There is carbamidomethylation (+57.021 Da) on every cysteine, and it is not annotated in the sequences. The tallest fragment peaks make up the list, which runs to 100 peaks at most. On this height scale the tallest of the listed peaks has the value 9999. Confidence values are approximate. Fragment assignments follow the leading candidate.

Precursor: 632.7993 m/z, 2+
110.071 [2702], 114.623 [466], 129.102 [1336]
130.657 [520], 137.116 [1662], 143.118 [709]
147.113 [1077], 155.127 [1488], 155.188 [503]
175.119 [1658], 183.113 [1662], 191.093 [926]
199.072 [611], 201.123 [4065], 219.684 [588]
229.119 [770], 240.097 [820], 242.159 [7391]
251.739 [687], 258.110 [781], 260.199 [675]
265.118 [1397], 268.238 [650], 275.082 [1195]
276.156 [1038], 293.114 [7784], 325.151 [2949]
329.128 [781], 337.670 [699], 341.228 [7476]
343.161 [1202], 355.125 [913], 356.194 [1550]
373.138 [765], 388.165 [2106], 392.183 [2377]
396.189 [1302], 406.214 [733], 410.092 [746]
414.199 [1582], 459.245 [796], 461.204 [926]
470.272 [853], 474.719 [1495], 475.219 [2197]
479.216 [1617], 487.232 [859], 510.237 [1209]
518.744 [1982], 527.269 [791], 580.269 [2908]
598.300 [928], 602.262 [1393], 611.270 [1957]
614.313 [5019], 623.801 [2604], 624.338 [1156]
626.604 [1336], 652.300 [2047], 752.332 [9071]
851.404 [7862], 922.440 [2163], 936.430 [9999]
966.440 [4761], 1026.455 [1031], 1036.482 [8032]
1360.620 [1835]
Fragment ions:
ion	m/z
y1 +K[Label:13C(6)15N(2)]	155.127
y6	752.332
y7 +V	851.404
y8 +A	922.440
y9 +N	1036.482
y9++	518.744
b2 +EV	229.119
b3 +N	343.161
b4 +A	414.199
y1-H2O	137.116
b3-H2O	325.151
b4-H2O	396.189
b6-NH3	611.270
a2	201.123
precursor-H2O++	623.801
H immonium	110.071
What it could be: {"EVNAVDSEHEK[Label:13C(6)15N(2)]": "confident, 99%"}
Explained intensity: 35%; Protein match: Insulin-degrading enzyme (IDE, P14735); Residues: 182-192; Species: Homo sapiens; Neutral mass: 1263.584 Da; Stretches of unproven order: E1-V2, D6-E10

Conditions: The sample comes from Homo sapiens. Digestion: trypsin. For these measurements the instrument was Orbitrap Fusion Lumos. Fragments with a clear isotope pattern were recalculated as singly charged ions.